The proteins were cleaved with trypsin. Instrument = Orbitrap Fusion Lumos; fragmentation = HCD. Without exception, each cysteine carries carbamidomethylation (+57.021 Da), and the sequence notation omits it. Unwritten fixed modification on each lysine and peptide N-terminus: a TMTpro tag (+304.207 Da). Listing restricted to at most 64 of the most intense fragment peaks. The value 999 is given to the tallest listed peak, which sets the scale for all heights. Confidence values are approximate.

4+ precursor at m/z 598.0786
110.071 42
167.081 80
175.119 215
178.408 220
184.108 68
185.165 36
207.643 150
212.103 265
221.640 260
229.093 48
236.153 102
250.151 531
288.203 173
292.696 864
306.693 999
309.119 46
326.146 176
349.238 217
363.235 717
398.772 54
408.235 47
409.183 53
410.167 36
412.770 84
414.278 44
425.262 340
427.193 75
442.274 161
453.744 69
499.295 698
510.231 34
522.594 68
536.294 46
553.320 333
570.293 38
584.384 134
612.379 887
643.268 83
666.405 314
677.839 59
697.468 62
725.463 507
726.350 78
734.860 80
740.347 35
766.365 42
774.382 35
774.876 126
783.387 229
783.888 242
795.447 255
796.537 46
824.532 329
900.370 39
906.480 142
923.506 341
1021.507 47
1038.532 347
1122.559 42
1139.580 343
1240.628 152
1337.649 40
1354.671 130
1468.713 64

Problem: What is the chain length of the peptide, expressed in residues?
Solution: It has 18 residues.

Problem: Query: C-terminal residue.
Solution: Residue: arginine (R).

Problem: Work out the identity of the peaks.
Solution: 110.071 imm. H | 175.119 y1 | 184.108 internal PN-28 | 212.103 internal PN | 221.640 b1^2 | 229.093 internal NN | 250.151 b2^2 | 288.203 y2 | 306.693 b3^2 | 326.146 internal PNN | 363.235 b4^2 | 408.235 y3-17 | 412.770 b5^2 | 414.278 a1 | 425.262 y3 | 427.193 internal PNNT | 442.274 b1 | 453.744 y7-17^2 | 499.295 b2 | 522.594 y13^3 | 536.294 y4-17 | 553.320 y4 | 570.293 y9^2 | 584.384 a3 | 612.379 b3 | 643.268 internal PNNTTD | 666.405 y5 | 677.839 y11^2 | 697.468 a4 | 725.463 b4 | 726.350 y12-17^2 | 734.860 y12^2 | 774.382 y13-18^2 | 774.876 y13-17^2 | 783.387 y13^2 | 783.888 y13^2 13C | 795.447 y6 | 796.537 a5 | 824.532 b5 | 906.480 y7-17 | 923.506 y7 | 1021.507 y8-17 | 1038.532 y8 | 1122.559 y9-17 | 1139.580 y9 | 1240.628 y10 | 1337.649 y11-17 | 1354.671 y11 | 1468.713 y12

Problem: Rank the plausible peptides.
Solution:
1. HGLLVPNNTTDQELQHIR - 99%